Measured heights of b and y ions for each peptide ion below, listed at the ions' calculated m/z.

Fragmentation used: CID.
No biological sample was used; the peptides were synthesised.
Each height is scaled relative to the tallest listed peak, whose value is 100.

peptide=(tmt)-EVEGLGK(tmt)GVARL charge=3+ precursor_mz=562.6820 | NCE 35
229.658 13 y4++
288.203 1 y2
359.213 21 b1
436.798 4 y6++
458.281 13 b2
465.308 9 y7++
515.330 6 y5
521.850 3 y8++
550.361 100 y9++
586.358 19 b7++
587.324 48 b3
614.882 48 y10++
644.345 15 b4
664.403 89 b9++
699.922 40 b10++
757.429 26 b5
777.972 1 b11++
814.451 2 b6
929.609 1 y7
1171.709 1 b7

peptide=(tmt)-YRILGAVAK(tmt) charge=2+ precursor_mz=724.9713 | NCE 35
376.276 94 y1
393.234 23 b1
394.266 2 y6++
447.313 76 y2
452.284 2 b6++
501.819 10 b7++
528.858 18 y8++
537.337 11 b8++
546.381 50 y3
549.335 62 b2
617.418 32 y4
662.419 18 b3
674.440 82 y5
775.503 21 b4
787.524 72 y6
832.524 12 b5
900.608 100 y7
903.561 24 b6
1002.630 45 b7
1056.709 21 y8
1073.667 77 b8

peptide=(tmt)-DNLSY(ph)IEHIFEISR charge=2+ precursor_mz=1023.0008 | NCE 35
345.197 39 b1
375.235 27 y3
451.248 3 y7++
459.240 58 b2
504.278 18 y4
515.769 3 y8++
572.324 32 b3
641.289 21 b8++
651.346 69 y5
659.356 21 b4
693.826 6 y10++
697.831 8 b9++
737.342 8 y11++
764.430 47 y6
771.366 15 b10++
793.884 18 y12++
835.887 30 b11++
850.906 10 y13++
892.429 18 b12++
901.489 100 y7
902.386 62 b5
935.945 34 b13++
1015.470 6 b6
1030.532 32 y8
1143.616 29 y9
1144.512 80 b7
1281.571 36 b8
1386.645 18 y10
1394.656 46 b9
1473.677 44 y11
1541.724 16 b10
1586.761 69 y12
1670.766 30 b11
1700.804 55 y13
1783.851 10 b12
1870.883 4 b13

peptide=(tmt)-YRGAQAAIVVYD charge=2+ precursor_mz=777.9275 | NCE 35
297.108 3 y2
393.234 6 b1
396.177 1 y3
438.748 2 b6++
474.267 15 b7++
495.245 1 y4
530.809 39 b8++
549.335 2 b2
580.343 100 b9++
581.814 3 y11++
606.356 3 b3
608.329 1 y5
629.877 99 b10++
677.393 7 b4
679.366 4 y6
711.409 53 b11++
750.403 8 y7
805.452 2 b5
876.489 3 b6
878.462 15 y8
947.526 7 b7
1060.610 13 b8
1159.678 13 b9
1162.621 5 y11
1258.747 9 b10

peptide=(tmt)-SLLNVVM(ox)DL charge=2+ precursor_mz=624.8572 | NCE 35
247.129 17 y2
394.164 61 y3
430.286 7 b2
493.233 63 y4
543.370 20 b3
592.301 20 y5
657.413 17 b4
706.344 13 y6
756.482 70 b5
855.550 100 b6
1002.586 41 b7
1117.612 17 b8

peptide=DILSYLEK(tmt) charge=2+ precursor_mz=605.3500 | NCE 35
229.118 9 b2
342.202 21 b3
376.276 96 y1
391.237 5 y4++
429.234 21 b4
434.753 13 y5++
491.295 66 y6++
505.318 100 y2
547.837 12 y7++
592.298 20 b5
618.402 89 y3
705.382 65 b6
781.466 30 y4
834.424 42 b7
868.498 41 y5
981.582 5 y6

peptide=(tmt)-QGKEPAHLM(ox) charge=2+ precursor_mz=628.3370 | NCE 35
279.137 20 y2
416.196 23 y3
487.233 5 y4
489.272 23 b7++
543.345 9 b3
545.814 100 b8++
584.286 64 y5
672.388 32 b4
713.329 5 y6
769.441 2 b5
840.478 16 b6
841.424 7 y7
977.537 14 b7

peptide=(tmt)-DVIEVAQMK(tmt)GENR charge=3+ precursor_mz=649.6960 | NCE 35
289.162 23 y2
345.197 15 b1
416.746 5 y5++
444.266 11 b2
475.226 6 y4
482.266 3 y6++
546.295 6 y7++
557.350 11 b3
581.814 8 y8++
631.348 57 y9++
686.392 35 b4
695.869 8 y10++
736.931 24 b9++
752.411 16 y11++
765.442 10 b10++
785.461 14 b5
801.945 28 y12++
829.963 100 b11++
832.484 3 y5
856.498 8 b6
886.984 28 b12++
963.524 3 y6
984.556 4 b7
1115.597 3 b8
1503.815 1 y11

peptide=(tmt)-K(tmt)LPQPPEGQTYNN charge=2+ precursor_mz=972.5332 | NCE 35
587.428 21 b1
624.889 8 b7++
653.400 2 b8++
696.295 1 y6
700.512 29 b2
717.429 15 b9++
767.953 9 b10++
797.565 1 b3
849.485 14 b11++
906.506 17 b12++
922.390 3 y8
925.624 100 b4
1019.443 50 y9
1022.676 2 b5
1244.554 9 y11
1248.772 9 b7
1305.793 2 b8
1357.638 3 y12
1433.852 3 b9